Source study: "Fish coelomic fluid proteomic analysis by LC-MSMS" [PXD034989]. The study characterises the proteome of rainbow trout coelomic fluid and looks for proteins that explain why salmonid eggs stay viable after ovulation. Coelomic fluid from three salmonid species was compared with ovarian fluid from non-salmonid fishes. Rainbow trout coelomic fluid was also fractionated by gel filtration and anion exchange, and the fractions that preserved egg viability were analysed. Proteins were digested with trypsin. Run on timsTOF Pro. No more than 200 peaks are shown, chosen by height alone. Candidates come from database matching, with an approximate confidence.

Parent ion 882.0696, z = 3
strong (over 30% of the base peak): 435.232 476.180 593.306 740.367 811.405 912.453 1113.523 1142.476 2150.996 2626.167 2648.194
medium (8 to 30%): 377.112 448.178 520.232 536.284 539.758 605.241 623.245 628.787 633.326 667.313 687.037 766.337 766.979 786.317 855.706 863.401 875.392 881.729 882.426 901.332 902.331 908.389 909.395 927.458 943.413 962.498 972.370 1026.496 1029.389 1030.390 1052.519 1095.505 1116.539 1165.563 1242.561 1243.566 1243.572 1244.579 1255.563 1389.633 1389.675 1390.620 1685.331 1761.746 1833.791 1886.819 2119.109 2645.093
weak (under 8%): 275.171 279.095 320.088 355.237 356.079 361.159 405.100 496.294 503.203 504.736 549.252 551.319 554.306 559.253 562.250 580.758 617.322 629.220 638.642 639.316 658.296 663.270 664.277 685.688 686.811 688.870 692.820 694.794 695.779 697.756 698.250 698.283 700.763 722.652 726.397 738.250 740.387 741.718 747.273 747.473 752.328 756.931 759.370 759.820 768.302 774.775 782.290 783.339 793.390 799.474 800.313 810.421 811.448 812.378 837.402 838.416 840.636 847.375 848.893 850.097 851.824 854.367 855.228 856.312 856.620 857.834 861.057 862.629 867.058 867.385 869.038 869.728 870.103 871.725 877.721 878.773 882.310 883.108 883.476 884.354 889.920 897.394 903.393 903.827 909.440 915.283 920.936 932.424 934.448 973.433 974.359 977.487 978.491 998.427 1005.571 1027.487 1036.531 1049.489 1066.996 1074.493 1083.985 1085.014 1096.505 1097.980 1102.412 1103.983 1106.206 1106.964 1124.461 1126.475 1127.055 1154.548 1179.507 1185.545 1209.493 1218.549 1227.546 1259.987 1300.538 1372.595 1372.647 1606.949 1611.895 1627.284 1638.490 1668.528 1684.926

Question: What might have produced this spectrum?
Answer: DGM[Oxidation]GVFYDAGLLFESNTAFGTPYR - 99%

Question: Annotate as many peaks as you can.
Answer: 435.232 is y3, 536.284 is y4, 593.306 is y5, 740.367 is y6, 811.405 is y7, 912.453 is y8, 1026.496 is y9, 1113.523 is y10, 1242.561 is y11, 1389.633 is y12, 1085.014 is y19^2, 320.088 is b3, 377.112 is b4, 476.180 is b5, 623.245 is b6, 786.317 is b7, 901.332 is b8, 972.370 is b9, 1029.389 is b10, 1142.476 is b11, 1255.563 is b12, 1833.791 is b17, 793.390 is y7-18, 1095.505 is y10-18, 1372.595 is y12-17, 686.811 is y12-17^2, 920.936 is y17-18^2, 2150.996 is y19-18, 1154.548 is y21-17^2, 605.241 is b6-18, 768.302 is b7-18, 1124.461 is b11-18, 1886.819 is b18-18, 279.095 is internal YD, 902.331 is b8 isotope, 1030.390 is b10 isotope, 1096.505 is y10-18 isotope, 1243.572 is y11 isotope, 1244.579 is y11 2nd isotope

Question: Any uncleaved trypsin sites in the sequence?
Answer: No.